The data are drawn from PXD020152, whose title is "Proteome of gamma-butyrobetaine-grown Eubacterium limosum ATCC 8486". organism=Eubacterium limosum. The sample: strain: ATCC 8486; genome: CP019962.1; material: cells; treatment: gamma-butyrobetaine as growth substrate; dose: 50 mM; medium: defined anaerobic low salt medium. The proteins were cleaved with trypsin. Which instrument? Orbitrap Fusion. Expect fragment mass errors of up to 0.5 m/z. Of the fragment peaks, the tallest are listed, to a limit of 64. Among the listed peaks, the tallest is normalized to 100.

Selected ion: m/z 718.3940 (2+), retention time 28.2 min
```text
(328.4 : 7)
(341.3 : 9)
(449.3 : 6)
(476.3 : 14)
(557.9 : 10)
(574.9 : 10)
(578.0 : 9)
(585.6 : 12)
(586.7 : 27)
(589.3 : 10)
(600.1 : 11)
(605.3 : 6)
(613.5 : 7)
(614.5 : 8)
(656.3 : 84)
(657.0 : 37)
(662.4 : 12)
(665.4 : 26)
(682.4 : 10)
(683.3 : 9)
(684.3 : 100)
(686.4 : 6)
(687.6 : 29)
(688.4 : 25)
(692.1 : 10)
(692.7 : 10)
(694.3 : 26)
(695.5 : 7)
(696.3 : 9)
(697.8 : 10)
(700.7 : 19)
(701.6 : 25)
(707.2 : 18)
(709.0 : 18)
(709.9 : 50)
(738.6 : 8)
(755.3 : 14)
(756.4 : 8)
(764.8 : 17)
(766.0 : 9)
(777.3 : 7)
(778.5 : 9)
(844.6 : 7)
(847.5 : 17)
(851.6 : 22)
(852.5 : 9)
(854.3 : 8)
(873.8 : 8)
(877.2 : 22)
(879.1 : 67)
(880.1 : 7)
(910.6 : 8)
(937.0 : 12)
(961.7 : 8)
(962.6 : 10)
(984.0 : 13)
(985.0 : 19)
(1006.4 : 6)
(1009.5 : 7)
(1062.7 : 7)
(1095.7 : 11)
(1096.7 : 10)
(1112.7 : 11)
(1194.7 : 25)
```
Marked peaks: 476.3 y4, 688.4 y6 +VL, 851.6 y7 +Y, 1095.7 y9 +ED, 1194.7 y10 +V, 341.3 b3 +LKV, 847.5 b7, 852.5 y7 isotope
Ranking:
- LKVEDYVLTAER, 99%
Mods: none
Chemical formula: C64H106N16O21
Calculated monoisotopic mass: 1434.7718 Da
Matched intensity: 12%
Backbone bonds with an ion: 6 of 11
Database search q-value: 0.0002
Neutral mass: 1434.773 Da
Order not fixed by the main ion series: L1-K2, E4-D5, T9-R12